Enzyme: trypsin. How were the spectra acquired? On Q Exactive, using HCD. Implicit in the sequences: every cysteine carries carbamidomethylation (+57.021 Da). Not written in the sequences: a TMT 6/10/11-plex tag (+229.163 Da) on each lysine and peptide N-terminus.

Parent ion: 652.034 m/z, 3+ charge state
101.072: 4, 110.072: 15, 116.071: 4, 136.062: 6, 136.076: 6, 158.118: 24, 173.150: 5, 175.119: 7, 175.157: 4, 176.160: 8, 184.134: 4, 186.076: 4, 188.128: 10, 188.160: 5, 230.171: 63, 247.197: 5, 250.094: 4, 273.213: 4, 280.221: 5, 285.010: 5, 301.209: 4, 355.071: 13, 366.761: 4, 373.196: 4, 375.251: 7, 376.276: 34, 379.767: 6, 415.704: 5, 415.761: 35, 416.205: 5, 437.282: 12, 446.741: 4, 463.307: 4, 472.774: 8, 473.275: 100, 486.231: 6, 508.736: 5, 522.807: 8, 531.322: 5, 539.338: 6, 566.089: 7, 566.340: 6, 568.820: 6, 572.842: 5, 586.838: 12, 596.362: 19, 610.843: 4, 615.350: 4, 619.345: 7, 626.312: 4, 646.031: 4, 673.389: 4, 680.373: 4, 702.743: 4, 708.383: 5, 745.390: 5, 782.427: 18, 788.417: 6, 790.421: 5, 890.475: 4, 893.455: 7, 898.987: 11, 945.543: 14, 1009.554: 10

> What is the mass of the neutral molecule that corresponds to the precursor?
1953.080 Da. Working: subtract the proton mass 1.00728 from the m/z, then multiply by 3.

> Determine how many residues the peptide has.
Number of residues: 11.

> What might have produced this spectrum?
KQDDVQGEGYK - 0.99

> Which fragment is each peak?
101.07 → Q immonium
136.08 → Y immonium
230.17 → cleaved tag
376.28 → y1
415.76 → b3(2+)
446.74 → y6-H2O(2+)
473.28 → b4(2+)
522.81 → b5(2+)
539.34 → y2
586.84 → b6(2+)
596.36 → y3
615.35 → b7(2+)
646.03 → parent-H2O(3+)
708.38 → b9(2+)
782.43 → y5
893.46 → y6-NH3
945.54 → b4
1009.55 → y7

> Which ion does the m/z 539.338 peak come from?
m/z 539.338 is due to y2, that is, the last 2 residues (YK), charge 1+.

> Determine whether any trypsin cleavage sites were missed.
Total missed: 1 (after K1).

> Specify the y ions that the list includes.
y1, y2, y3, y5 and y7.

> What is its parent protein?
Ankyrin 3, epithelial (Ank3, S4R2S8), residues 1960 to 1970.